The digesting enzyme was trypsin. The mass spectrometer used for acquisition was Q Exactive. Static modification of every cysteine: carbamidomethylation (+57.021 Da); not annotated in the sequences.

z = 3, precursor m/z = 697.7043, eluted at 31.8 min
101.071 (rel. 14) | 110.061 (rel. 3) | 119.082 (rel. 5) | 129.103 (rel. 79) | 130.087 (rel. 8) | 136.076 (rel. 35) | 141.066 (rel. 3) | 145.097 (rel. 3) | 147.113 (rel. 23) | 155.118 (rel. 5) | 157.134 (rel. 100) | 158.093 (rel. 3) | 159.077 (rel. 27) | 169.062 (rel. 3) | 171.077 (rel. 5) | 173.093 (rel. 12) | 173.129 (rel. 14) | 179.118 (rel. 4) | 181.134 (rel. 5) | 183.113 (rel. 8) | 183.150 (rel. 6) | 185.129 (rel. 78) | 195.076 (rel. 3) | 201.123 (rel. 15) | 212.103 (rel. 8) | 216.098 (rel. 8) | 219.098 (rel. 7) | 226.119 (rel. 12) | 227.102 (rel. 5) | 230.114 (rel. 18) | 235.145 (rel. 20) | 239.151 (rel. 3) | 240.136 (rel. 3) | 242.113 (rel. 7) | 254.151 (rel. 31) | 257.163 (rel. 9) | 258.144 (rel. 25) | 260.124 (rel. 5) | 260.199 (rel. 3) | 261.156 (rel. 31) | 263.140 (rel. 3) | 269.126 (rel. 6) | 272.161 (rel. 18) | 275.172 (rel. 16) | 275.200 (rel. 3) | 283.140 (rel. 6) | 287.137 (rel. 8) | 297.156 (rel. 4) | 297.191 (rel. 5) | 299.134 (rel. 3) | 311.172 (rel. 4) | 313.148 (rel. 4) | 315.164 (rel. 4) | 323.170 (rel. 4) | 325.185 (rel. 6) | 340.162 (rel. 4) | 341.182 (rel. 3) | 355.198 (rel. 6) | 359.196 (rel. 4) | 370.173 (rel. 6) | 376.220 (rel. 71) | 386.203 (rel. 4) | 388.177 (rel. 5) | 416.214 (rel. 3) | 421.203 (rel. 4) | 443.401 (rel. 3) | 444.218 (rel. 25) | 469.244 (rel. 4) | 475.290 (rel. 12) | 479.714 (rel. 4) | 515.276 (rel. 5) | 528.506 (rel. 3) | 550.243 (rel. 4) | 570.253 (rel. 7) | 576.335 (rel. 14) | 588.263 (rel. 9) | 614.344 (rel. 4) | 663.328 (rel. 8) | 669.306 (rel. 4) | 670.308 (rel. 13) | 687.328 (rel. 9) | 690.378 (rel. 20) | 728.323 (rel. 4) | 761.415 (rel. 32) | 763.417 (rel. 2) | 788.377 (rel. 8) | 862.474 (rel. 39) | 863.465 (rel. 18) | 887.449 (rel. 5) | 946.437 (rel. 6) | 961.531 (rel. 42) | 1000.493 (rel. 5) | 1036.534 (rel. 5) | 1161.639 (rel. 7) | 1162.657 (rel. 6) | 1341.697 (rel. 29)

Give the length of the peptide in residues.
A total of 21 residues.

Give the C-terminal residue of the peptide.
Lysine (K).

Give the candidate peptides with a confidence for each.
  LASATGDGKETVVTANTVTQK	near certain

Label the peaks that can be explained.
101.07 = immonium Q; 129.10 = y1-H2O; 130.09 = y1-NH3; 141.07 = internal-AS-H2O; 145.10 = internal-AT-CO; 147.11 = y1; 157.13 = a2; 159.08 = internal-AS; 173.09 = internal-AT; 173.13 = internal-TV-CO; 183.11 = internal-TV-H2O; 185.13 = b2; 201.12 = internal-TV; 212.10 = internal-TQ-H2O; 216.10 = internal-NT; 230.11 = internal-TQ; 242.11 = internal-SAT-H2O; 254.15 = b3-H2O; 257.16 = y2-H2O; 258.14 = y2-NH3; 260.12 = internal-SAT; 269.13 = internal-TAN-H2O; 272.16 = b3; 275.17 = y2; 287.14 = internal-TAN; 297.16 = internal-GKE-H2O; 315.16 = internal-GKE; 325.19 = b4-H2O; 359.20 = y3-NH3; 376.22 = y3; 386.20 = internal-VTAN; 416.21 = internal-GKET; 475.29 = y4; 576.34 = y5; 690.38 = y6; 761.42 = y7; 961.53 = y9; 1161.64 = y11

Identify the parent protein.
Methyl-accepting chemotaxis protein (HMPREF9195_00325, A0AA87NN47, Treponema medium), residues 508 to 528.

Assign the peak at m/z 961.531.
At m/z 961.531 the ion is y9, which denotes the last 9 residues (VTANTVTQK), charge 1+.